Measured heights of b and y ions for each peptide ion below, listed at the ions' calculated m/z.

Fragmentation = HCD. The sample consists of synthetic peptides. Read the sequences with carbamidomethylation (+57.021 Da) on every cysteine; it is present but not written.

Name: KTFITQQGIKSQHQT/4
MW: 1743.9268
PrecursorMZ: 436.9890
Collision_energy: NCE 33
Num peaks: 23
120.066 534 y1
230.150 205 b2
248.124 328 y2
257.124 80 y4++
281.156 54 y7+++
296.179 35 b5++
364.688 312 y6++
377.218 907 b3
385.183 316 y3
419.218 68 y11+++
421.230 77 y7++
449.741 863 y8++
490.302 999 b4
513.770 301 y9++
573.338 396 b10++
577.799 77 y10++
591.350 240 b5
600.274 363 y5
628.323 119 y11++
719.409 75 b6
728.369 312 y6
841.453 44 y7
898.474 75 y8

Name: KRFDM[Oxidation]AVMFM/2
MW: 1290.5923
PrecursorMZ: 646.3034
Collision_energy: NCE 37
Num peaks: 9
150.058 590 y1
297.127 999 y2
383.189 858 b6++
432.723 325 b7++
547.299 370 b4
694.334 220 b5
765.371 622 b6
864.440 504 b7
995.480 662 b8

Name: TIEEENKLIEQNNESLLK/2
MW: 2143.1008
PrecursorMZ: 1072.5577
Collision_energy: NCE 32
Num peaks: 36
147.113 368 y1
215.139 595 b2
260.197 548 y2
344.182 279 b3
373.281 193 y3
460.313 488 y4
473.224 255 b4
589.356 160 y5
602.267 196 b5
703.398 196 y6
714.906 74 y12++
716.310 150 b6
771.928 128 y13++
778.384 86 b13++
817.441 313 y7
836.449 97 y14++
842.905 107 b14++
844.405 185 b7
900.971 126 y15++
945.500 343 y8
957.489 744 b8
965.492 255 y16++
999.505 25 b17++
1022.034 35 y17++
1070.573 515 b9
1074.543 999 y9
1187.627 815 y10
1199.615 164 b10
1300.711 624 y11
1327.674 63 b11
1428.806 166 y12
1441.717 35 b12
1542.849 171 y13
1671.891 44 y14
1800.934 39 y15
1929.976 31 y16

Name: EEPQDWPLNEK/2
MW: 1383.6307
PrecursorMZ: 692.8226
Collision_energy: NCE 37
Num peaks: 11
147.113 115 y1
259.092 80 b2
276.155 89 y2
390.198 314 y3
503.282 93 y4
563.780 183 y9++
600.335 999 y5
786.414 313 y6
901.441 268 y7
1029.500 98 y8
1126.553 79 y9

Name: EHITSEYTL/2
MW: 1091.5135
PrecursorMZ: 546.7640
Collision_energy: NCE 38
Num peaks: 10
132.102 605 y1
233.150 477 y2
267.109 999 b2
380.193 725 b3
481.241 173 b4
482.243 20 y8++
568.273 99 b5
697.315 283 b6
860.378 77 b7
961.426 21 b8